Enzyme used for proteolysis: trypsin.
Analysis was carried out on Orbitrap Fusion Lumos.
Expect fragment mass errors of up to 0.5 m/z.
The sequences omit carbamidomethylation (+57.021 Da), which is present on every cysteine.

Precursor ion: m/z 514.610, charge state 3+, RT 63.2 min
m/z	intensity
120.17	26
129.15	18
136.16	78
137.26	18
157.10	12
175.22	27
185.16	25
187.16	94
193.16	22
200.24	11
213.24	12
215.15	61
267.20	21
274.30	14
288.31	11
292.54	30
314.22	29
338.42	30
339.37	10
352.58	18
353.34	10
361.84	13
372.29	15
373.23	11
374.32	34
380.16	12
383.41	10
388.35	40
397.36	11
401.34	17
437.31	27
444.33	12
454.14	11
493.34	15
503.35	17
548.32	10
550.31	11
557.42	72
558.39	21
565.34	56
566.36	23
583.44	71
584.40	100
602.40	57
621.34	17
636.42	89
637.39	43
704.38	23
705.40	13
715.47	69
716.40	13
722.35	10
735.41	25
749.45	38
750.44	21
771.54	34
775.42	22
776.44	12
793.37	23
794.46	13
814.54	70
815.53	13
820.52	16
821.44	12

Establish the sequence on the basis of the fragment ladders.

The precursor at m/z 514.610, charge 3+, has a neutral mass of 1540.808 Da.

The y series goes from the C-terminus, and its starting value is water plus a proton (19.018):
y1 175.22: +156.20 = R
y2 338.42: +163.20 = Y
y3 437.31: +98.89 = V
y4 565.34: +128.03 = K/Q
y5 636.42: +71.08 = A
y6 749.45: +113.03 = L/I
y7 820.52: +71.07 = A
MH+ - last y ion: 721.30 = a stretch that the mass alone does not identify

b ladder (N-terminus first), start = proton (1.007):
b? 380.16: +379.15 = a stretch that the mass alone does not identify
b? 493.34: +113.18 = L/I
b? 550.31: +56.97 = G
b? 621.34: +71.03 = A
b? 722.35: +101.01 = T
b? 793.37: +71.02 = A

Sequence with mass gaps: <gap 379.15>LGATALA(K/Q)VYR. L is written for L/I.

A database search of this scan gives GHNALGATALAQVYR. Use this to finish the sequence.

The gap of 379.15 is GHNA, calculated 379.160.
Total: 1540.811 Da calculated, 1540.808 Da from the precursor.

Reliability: firm
Assigned peaks: 136.16 is Imm-Y | 175.22 is y1 | 338.42 is y2 | 361.84 is b8(2+) | 380.16 is b4 | 388.35 is b9-H2O(2+) | 397.36 is b9(2+) | 437.31 is y3 | 493.34 is b5 | 548.32 is y4-NH3 | 550.31 is b6 | 565.34 is y4 | 566.36 is y4 M+1 | 621.34 is b7 | 636.42 is y5 | 637.39 is y5 M+1 | 704.38 is b8-H2O | 705.40 is b8-H2O M+1 | 722.35 is b8 | 749.45 is y6 | 750.44 is y6 M+1 | 775.42 is b9-H2O | 776.44 is b9-H2O M+1 | 793.37 is b9 | 794.46 is b9 M+1 | 820.52 is y7